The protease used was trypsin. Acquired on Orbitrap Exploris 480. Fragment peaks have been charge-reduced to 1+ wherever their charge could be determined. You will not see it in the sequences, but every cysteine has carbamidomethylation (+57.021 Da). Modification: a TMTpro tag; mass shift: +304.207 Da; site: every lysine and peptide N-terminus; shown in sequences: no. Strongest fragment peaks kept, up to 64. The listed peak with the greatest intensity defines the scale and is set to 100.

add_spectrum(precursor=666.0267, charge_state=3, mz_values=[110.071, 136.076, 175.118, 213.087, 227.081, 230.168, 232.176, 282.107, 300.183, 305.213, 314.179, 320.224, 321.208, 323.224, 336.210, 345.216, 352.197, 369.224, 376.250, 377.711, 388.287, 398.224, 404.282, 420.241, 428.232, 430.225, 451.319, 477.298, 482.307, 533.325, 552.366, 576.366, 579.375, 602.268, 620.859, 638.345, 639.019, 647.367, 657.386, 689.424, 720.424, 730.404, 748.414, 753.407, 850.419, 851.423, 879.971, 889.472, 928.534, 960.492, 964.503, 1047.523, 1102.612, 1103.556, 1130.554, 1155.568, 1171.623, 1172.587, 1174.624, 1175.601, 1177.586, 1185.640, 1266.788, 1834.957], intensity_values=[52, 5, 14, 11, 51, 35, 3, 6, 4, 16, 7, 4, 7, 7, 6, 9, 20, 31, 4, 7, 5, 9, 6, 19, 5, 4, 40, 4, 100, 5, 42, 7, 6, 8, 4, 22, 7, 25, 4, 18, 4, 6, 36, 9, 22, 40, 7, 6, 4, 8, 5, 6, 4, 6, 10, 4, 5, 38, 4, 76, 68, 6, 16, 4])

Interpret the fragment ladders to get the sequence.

The precursor ion at m/z 666.0267 carries charge 3+, so its neutral mass is 1995.058 Da.

y ladder, starting at 19.018 for water plus a proton, read from the C-terminus:
y1 451.319: +432.301 = K(+304.21)
y2 552.366: +101.047 = T
y3 689.424: +137.058 = H
Last y ion to MH+: 1306.64 = an unresolved gap

Here is the b series, read from the N-terminus and starting from a proton (1.007):
b1 420.241: +419.234 = D with the terminal +304.21
b2 533.325: +113.084 = L/I
b3 647.367: +114.042 = N
b4 748.414: +101.047 = T
b6 960.492: +212.078 = a gap that could be D + P
b7 1047.523: +87.031 = S

The complement of y 689.424 lies 260.13 from b 1047.523: a gap that could be L/I + M(+15.99), or P + Y

Together the steps give DLNT[212.078 Da]S[260.13 Da]HTK, with each open stretch written as its mass. L = Leu or Ile.

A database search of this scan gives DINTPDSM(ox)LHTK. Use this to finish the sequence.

The gap of 212.078 is PD, calculated 212.080.
The gap of 260.13 is M(ox)L, calculated 260.119.
Whole peptide: calculated 1995.059 Da, measured 1995.058.

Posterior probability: 0.99
Peak annotations:
451.319,y1
552.366,y2
689.424,y3
345.216,y3(2+)
420.241,b1
533.325,b2
647.367,b3
748.414,b4
960.492,b6
1047.523,b7
336.210,y3-H2O(2+)
730.404,b4-H2O
1130.554,b8-CH4SO
352.197,int. LHT
110.071,Imm-H
305.213,cleaved tag